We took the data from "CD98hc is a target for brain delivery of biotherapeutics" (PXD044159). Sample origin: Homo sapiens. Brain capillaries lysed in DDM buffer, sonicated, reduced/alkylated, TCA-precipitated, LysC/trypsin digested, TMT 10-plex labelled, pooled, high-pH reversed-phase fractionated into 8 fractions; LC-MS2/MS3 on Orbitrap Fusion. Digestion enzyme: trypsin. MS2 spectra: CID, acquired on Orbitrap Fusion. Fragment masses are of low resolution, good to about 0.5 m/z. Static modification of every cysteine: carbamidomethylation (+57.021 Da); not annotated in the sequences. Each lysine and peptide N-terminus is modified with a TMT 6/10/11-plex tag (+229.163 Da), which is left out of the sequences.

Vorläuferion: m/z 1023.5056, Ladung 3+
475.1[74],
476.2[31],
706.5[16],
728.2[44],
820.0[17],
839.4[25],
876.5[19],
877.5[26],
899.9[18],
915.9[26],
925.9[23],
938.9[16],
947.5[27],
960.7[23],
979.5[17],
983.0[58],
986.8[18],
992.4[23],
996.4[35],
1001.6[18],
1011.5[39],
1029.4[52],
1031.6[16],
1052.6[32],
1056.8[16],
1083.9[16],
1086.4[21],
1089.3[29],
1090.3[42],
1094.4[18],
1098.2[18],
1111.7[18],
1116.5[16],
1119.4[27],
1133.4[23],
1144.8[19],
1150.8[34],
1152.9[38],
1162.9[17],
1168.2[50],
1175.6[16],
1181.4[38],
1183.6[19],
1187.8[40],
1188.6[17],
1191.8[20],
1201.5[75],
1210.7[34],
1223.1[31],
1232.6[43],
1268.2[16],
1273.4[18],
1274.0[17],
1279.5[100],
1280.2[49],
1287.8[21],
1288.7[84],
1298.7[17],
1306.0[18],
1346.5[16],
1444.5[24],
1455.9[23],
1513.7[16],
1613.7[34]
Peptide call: YTLSYTAGPQGSPLSDPDVQITGNNIM
Reliability: weak
Peaks accounted for: 1201.5: y11; 1613.7: y15; 1029.4: b7; 1086.4: b8; 1183.6: b9; 983.0: b17(2+); 1090.3: b19(2+); 1210.7: b21(2+); 1346.5: b24(2+); 839.4: b5-H2O; 1031.6: b18-H2O(2+)